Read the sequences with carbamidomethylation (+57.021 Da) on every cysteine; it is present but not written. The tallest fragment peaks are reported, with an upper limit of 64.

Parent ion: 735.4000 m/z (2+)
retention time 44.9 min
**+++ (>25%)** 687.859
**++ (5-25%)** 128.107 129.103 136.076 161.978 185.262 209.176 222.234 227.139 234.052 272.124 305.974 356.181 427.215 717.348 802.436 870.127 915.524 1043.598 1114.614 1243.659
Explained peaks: 802.436 is y6, 915.524 is y7 +I, 1043.598 is y8 +Q, 1114.614 is y9 +A, 1243.659 is y10 +E, 227.139 is b2 +[Acetyl]-LA, 356.181 is b3 +E, 427.215 is b4 +A, 129.103 is y1-H2O, 128.107 is a1, 272.124 is internal AEA
Peptide call: [Acetyl]-LAEAQIEELRQK [long shot]
Observed mass: 1468.785 Da

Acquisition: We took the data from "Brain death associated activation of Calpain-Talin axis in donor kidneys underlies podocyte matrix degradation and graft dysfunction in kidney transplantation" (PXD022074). The sample material stems from Homo sapiens. Experimental condition: run type: fraction series; material: kidney cortex biopsy, pooled; fraction: gel slice 20. Peptides were produced with trypsin as the protease. The spectra were recorded on Q Exactive HF.